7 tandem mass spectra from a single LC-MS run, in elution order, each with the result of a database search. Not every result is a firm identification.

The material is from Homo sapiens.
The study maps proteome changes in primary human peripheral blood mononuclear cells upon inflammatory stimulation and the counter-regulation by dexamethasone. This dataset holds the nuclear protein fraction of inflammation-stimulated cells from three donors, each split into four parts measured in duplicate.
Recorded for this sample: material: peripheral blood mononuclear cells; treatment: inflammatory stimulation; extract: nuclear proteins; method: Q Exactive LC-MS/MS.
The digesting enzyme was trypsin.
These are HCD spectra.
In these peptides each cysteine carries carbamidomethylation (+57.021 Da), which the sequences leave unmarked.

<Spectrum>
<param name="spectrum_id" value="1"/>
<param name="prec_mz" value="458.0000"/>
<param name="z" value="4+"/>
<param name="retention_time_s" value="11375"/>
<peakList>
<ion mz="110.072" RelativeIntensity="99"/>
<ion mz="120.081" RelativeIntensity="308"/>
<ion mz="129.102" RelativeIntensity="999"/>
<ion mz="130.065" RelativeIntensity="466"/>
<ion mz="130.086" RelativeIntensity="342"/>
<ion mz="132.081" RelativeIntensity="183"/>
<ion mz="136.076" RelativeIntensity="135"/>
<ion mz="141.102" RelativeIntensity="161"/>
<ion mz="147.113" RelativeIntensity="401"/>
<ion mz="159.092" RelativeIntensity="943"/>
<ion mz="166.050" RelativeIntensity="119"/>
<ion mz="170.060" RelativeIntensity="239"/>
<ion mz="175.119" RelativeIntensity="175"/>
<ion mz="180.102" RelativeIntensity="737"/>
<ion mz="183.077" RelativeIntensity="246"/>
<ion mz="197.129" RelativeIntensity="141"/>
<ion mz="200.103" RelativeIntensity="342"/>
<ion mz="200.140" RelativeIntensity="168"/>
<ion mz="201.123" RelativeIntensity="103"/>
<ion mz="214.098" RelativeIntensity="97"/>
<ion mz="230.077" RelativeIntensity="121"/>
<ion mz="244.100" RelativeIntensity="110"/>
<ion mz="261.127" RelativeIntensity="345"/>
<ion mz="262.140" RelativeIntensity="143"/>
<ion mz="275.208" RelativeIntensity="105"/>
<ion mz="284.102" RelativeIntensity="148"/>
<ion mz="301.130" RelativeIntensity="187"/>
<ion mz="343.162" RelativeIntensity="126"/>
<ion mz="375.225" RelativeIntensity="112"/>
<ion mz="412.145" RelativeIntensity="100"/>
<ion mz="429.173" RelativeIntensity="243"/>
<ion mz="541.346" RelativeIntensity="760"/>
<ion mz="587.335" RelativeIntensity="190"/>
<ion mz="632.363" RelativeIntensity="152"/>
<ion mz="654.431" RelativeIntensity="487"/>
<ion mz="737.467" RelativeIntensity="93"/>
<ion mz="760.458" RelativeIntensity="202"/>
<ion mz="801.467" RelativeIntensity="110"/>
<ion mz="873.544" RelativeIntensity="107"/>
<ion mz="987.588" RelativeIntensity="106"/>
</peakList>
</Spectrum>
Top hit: AQN[+0.9840]DLIWNIKDELKK [60%]; alternatively AQNDLIWNIKDELKK selected as M+1 [35%]
Deamidation and a 13C precursor both add about 1 Da.
Species: Homo sapiens | Observed mass: 1827.971 Da
Annotation for the leading candidate:
- 147.113: y(1) +K
- 275.208: y(2) +K
- 632.363: y(5) +DEL
- 760.458: y(6) +K
- 873.544: y(7) +I
- 987.588: y(8) +N
- 587.335: y(9) 2+ +W
- 200.103: b(2) +AQ
- 129.102: y(1)-H2O
- 130.086: y(1)-NH3
- 183.077: b(2)-NH3
- 412.145: b(4)-H2O
- 159.092: imm(W)

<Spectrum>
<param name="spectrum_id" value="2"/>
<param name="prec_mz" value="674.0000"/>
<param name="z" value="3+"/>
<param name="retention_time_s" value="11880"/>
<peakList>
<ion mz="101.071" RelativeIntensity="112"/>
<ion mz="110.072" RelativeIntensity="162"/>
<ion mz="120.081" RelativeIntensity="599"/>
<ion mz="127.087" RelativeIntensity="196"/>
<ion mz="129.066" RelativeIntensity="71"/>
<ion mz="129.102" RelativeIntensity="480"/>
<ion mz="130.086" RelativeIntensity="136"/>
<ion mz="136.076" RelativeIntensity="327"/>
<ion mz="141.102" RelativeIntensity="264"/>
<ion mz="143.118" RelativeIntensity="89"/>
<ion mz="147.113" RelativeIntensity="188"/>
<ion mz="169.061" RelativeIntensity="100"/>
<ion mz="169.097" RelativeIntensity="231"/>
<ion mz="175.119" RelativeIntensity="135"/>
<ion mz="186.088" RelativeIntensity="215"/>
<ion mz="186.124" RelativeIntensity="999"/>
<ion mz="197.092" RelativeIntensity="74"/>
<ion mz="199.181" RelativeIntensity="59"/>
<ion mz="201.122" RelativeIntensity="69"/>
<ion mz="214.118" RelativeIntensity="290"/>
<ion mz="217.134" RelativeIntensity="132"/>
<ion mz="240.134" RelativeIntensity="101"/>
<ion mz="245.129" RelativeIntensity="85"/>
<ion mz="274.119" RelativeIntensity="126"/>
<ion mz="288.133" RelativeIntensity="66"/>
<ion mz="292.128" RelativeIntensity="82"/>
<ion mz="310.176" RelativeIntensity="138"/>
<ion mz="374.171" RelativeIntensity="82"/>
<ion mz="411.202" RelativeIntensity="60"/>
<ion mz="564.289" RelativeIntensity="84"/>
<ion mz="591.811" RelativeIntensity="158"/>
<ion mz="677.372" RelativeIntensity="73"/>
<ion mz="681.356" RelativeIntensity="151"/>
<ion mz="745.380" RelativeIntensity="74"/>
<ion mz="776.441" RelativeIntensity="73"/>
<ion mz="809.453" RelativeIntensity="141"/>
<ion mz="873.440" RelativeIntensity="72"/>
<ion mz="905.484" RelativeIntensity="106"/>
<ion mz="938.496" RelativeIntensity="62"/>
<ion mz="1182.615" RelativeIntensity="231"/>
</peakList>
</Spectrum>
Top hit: NVGQ[+0.9840]FSGFPFEKGSVQYK [55%]; alternatively NVGQFSGFPFEKGSVQYK selected as M+1 [35%]
Deamidation and a 13C precursor both add about 1 Da.
Species: Homo sapiens | Observed mass: 2018.978 Da
Annotation for the leading candidate:
- 147.113: y(1) +K
- 310.176: y(2) +Y
- 681.356: y(6)
- 809.453: y(7) +K
- 938.496: y(8) +E
- 1182.615: y(10) +PF
- 591.811: y(10) 2+
- 214.118: b(2) +NV
- 129.102: y(1)-H2O
- 130.086: y(1)-NH3
- 197.092: b(2)-NH3
- 186.124: a(2)
- 217.134: int(FP-CO)
- 245.129: int(FP)
- 292.128: int(QY)
- 374.171: int(PFE)
- 101.071: imm(Q)
- 120.081: imm(F)
- 136.076: imm(Y)

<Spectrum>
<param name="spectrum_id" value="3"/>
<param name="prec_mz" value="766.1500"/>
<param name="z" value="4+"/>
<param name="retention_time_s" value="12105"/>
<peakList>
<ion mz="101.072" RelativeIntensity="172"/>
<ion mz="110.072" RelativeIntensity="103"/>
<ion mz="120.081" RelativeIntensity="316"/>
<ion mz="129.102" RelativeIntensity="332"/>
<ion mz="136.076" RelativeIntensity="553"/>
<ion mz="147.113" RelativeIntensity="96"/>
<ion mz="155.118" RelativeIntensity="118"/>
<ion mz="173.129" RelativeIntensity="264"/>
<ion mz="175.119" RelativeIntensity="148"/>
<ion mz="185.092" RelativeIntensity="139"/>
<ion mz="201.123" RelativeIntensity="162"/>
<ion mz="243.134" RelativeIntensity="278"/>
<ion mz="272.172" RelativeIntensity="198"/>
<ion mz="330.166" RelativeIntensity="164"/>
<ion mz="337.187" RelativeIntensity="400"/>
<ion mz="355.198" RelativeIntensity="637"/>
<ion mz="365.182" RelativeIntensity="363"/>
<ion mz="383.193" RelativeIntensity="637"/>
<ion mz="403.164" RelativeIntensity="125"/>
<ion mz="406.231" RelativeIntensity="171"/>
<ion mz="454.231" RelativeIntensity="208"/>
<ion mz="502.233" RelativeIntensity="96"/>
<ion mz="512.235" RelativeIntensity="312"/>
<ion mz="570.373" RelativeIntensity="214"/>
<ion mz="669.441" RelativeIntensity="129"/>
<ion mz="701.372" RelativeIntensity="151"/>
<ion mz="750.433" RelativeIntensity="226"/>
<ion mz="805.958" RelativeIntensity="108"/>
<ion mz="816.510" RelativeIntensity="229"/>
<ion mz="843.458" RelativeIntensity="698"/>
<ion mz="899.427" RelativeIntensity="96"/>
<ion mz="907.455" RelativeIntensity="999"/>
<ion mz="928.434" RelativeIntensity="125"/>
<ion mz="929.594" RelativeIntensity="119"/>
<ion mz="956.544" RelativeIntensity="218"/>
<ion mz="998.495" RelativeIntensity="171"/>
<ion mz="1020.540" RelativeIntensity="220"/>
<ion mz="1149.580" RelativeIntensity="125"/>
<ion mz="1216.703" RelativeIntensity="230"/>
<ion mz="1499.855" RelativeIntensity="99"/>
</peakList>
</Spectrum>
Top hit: KYGGPPPDSVYSGQQPSVGTEIFVGKIPR selected as M+1 [85%]; alternatively none of these [15%]
Mods: none | Molecular formula: C139H214N36O42 | Matched intensity: 29% | Species: Homo sapiens | Observed mass: 3060.571 Da (M+1 peak) | Residues the ladder does not order: K1-S9, Y11-Q15, P16-V18, G19-E21, G25-I27
Annotation:
- 175.119: y(1) +R
- 272.172: y(2) +P
- 570.373: y(5) +GKI
- 669.441: y(6) +V
- 816.510: y(7) +F
- 929.594: y(8) +I
- 1216.703: y(11) +GTE
- 1499.855: y(14) +PSV
- 750.433: y(14) 2+
- 899.427: b(9)
- 998.495: b(10) +V
- 101.072: imm(Q)
- 120.081: imm(F)
- 136.076: imm(Y)

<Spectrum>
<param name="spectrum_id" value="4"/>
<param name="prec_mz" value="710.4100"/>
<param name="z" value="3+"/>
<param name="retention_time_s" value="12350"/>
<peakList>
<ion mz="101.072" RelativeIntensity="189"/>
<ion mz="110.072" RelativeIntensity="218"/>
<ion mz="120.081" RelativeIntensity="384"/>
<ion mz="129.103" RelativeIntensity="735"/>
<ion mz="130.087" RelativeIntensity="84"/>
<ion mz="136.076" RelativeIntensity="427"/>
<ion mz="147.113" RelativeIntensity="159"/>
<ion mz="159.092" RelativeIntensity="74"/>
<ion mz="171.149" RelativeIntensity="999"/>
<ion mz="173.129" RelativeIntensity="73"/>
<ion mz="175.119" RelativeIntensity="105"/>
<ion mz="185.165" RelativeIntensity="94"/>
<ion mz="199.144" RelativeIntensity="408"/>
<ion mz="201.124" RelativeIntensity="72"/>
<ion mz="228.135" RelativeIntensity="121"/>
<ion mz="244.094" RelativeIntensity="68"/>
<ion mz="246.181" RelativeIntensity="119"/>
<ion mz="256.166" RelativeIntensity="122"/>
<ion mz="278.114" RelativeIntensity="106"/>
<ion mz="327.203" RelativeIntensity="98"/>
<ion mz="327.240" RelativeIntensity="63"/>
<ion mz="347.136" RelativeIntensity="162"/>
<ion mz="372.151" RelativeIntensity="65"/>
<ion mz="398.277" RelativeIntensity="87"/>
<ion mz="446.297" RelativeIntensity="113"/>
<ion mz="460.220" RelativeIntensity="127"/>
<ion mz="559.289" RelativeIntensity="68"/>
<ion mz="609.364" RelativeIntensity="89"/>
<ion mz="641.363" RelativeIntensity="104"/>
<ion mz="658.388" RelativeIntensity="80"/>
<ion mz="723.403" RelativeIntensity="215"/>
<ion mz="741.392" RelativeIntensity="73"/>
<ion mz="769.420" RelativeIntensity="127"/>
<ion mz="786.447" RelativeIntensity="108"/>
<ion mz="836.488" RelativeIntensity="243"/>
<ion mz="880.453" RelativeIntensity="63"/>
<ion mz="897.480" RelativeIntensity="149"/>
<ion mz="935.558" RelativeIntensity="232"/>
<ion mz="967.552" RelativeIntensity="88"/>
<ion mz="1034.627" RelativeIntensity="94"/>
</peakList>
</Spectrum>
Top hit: VVGVKLQDQQVVINYSIVK [90%]
Mods: none | Molecular formula: C97H165N25O28 | Matched intensity: 71% | Species: Homo sapiens | Observed mass: 2128.208 Da | Residues the ladder does not order: V4-Q9, S16-I17
Annotation:
- 147.113: y(1) +K
- 246.181: y(2) +V
- 446.297: y(4) +SI
- 609.364: y(5) +Y
- 723.403: y(6) +N
- 836.488: y(7) +I
- 935.558: y(8) +V
- 1034.627: y(9) +V
- 199.144: b(2) +VV
- 256.166: b(3) +G
- 967.552: b(9)
- 129.103: y(1)-H2O
- 130.087: y(1)-NH3
- 171.149: a(2)
- 173.129: int(SI-CO)
- 201.124: int(SI)
- 228.135: int(QV)
- 244.094: int(QD)
- 278.114: int(NY)
- 327.203: int(QVV)
- 372.151: int(QDQ)
- 398.277: int(GVKL)
- 101.072: imm(Q)
- 136.076: imm(Y)

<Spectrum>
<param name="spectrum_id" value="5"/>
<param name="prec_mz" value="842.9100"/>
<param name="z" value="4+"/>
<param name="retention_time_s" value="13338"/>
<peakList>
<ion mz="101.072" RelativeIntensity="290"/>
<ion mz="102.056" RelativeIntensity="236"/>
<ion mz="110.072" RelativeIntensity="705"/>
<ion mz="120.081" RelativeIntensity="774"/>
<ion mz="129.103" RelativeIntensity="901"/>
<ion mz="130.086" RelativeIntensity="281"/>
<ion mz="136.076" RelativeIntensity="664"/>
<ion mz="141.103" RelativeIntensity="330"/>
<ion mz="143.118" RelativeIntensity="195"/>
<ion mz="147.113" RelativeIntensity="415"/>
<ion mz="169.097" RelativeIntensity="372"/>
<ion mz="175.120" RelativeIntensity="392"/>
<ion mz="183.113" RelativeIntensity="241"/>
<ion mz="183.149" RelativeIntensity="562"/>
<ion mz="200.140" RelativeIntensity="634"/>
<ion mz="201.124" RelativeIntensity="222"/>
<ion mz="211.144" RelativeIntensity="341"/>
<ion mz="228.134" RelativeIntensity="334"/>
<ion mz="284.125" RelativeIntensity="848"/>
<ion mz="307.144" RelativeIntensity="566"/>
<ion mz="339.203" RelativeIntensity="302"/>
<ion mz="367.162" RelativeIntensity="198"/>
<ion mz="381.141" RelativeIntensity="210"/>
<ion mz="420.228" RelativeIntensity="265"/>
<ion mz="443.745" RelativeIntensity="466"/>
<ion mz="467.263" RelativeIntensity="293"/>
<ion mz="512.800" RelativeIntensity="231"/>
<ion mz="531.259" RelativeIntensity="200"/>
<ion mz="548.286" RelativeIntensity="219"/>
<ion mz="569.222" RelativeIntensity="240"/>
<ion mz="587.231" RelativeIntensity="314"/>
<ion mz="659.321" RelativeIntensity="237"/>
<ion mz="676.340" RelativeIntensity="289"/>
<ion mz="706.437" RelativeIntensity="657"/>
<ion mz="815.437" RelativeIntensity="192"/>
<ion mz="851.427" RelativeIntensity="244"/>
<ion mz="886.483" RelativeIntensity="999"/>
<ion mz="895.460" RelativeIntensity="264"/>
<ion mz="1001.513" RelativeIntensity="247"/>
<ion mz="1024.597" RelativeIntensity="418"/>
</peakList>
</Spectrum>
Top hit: [+43.0058]-M[+15.9949]AQDLKDIIEHLNTSGAPADTSDPLQQICK [60%]; alternatively none of these [40%]
Observed mass: 3367.611 Da
Annotation:
- 147.113: y(1) +K
- 307.144: y(2) +C
- 420.228: y(3) +I
- 548.286: y(4) +Q
- 676.340: y(5) +Q
- 886.483: y(7) +PL
- 443.745: y(7) 2+
- 1001.513: y(8) +D
- 129.103: y(1)-H2O
- 130.086: y(1)-NH3
- 531.259: y(4)-NH3
- 659.321: y(5)-NH3
- 284.125: int(PAD)
- 339.203: int(PLQ)
- 467.263: int(PLQQ)
- 587.231: int(PADTSD)
- 101.072: imm(Q)
- 102.056: imm(E)
- 110.072: imm(H)

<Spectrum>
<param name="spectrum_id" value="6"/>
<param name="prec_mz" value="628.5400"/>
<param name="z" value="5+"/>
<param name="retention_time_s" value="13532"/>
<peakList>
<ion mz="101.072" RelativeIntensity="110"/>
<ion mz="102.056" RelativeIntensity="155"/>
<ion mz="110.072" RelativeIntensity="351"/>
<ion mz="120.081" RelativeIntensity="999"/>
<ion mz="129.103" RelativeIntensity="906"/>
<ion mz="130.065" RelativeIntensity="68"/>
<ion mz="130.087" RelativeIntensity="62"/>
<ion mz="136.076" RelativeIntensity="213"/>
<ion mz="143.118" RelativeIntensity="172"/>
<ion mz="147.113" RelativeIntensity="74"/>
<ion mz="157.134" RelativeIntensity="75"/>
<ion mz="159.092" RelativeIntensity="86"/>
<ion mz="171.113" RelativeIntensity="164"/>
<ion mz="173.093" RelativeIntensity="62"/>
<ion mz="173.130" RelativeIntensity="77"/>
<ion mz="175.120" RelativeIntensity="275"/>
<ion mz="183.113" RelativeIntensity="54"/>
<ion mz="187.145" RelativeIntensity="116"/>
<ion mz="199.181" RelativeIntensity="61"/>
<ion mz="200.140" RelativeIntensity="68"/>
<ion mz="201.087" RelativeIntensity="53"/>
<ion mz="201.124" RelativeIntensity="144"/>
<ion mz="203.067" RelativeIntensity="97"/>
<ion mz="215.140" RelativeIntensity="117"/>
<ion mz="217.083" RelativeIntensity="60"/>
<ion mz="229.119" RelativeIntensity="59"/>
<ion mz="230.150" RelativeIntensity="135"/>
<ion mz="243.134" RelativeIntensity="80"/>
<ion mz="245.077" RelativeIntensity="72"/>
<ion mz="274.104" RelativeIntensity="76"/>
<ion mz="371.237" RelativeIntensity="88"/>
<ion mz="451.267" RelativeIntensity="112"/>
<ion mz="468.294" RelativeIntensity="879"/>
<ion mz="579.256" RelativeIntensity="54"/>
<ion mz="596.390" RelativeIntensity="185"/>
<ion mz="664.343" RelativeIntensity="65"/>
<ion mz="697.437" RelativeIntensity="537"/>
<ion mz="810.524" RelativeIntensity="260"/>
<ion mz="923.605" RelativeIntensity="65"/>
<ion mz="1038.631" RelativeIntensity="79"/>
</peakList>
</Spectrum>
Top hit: IGILHENFQTLKAEDNFEDIITKPPVR selected as M+1 [85%]; alternatively none of these [15%]
Mods: none | Molecular formula: C142H225N37O43 | Matched intensity: 71% | Species: Homo sapiens | Observed mass: 3137.664 Da (M+1 peak) | Residues the ladder does not order: I1-G2, I3-E18, P24-V26
Annotation:
- 175.120: y(1) +R
- 468.294: y(4) +PPV
- 596.390: y(5) +K
- 697.437: y(6) +T
- 810.524: y(7) +I
- 923.605: y(8) +I
- 1038.631: y(9) +D
- 171.113: b(2) +IG
- 451.267: y(4)-NH3
- 143.118: a(2)
- 173.093: int(AE-CO)
- 187.145: int(TL-CO)
- 200.140: int(KA)
- 201.087: int(AE)
- 201.124: int(DI-CO)
- 215.140: int(TL)
- 217.083: int(ED-CO)
- 229.119: int(DI)
- 230.150: int(TK)
- 245.077: int(ED)
- 101.072: imm(Q)
- 102.056: imm(E)
- 110.072: imm(H)
- 120.081: imm(F)

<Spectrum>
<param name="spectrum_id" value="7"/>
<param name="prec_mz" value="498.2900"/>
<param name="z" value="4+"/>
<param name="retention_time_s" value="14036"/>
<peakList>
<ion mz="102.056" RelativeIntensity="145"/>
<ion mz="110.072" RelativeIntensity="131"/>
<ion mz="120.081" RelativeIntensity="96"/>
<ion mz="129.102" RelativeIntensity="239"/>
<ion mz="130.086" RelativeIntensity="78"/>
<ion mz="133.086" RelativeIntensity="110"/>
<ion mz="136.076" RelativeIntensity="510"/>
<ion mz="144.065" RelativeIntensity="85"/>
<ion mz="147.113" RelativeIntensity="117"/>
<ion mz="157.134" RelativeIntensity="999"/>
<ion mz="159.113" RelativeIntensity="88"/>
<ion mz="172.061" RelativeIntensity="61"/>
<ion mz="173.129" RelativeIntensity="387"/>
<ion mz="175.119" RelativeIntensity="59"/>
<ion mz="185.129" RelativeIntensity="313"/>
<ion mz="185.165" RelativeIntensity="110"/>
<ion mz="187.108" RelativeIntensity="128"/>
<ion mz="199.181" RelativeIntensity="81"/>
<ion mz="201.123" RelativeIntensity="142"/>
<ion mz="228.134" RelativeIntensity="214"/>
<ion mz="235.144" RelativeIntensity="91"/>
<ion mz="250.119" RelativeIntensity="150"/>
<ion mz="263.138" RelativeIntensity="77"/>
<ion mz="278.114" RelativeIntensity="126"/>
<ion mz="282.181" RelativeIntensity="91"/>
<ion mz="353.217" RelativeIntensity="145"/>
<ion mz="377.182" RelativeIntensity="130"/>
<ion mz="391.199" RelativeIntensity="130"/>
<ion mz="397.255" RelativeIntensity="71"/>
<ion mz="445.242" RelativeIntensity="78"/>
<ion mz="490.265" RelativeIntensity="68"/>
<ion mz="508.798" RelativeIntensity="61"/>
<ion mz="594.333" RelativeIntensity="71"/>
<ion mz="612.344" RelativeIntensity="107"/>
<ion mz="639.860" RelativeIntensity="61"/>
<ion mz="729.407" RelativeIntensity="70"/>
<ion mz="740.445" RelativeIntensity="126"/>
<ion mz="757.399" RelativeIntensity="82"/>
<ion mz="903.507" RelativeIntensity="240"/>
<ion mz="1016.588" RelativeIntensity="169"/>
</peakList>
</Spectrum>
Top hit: AIVSILN[+0.9840]YVIYKNTHIK [95%]; alternatively AIVSILNYVIYKNTHIK selected as M+1 [5%]
Deamidation and a 13C precursor both add about 1 Da.
Mods: deamidation on N7 | Molecular formula: C94H152N22O25 | Matched intensity: 70% | Species: Homo sapiens | Observed mass: 1989.131 Da | Residues the ladder does not order: A1-I2, V3-N7, Y8-V9, N13-T14, H15-I16
Annotation for the leading candidate:
- 147.113: y(1) +K
- 397.255: y(3) +HI
- 612.344: y(5) +NT
- 740.445: y(6) +K
- 903.507: y(7) +Y
- 1016.588: y(8) +I
- 508.798: y(8) 2+
- 639.860: y(10) 2+ +YV
- 185.129: b(2) +AI
- 129.102: y(1)-H2O
- 130.086: y(1)-NH3
- 594.333: y(5)-H2O
- 353.217: b(4)-H2O
- 157.134: a(2)
- 159.113: int(VS-CO)
- 173.129: int(SI-CO)
- 187.108: int(VS)
- 201.123: int(SI)
- 235.144: int(YV-CO)
- 263.138: int(YV)
- 110.072: imm(H)
- 136.076: imm(Y)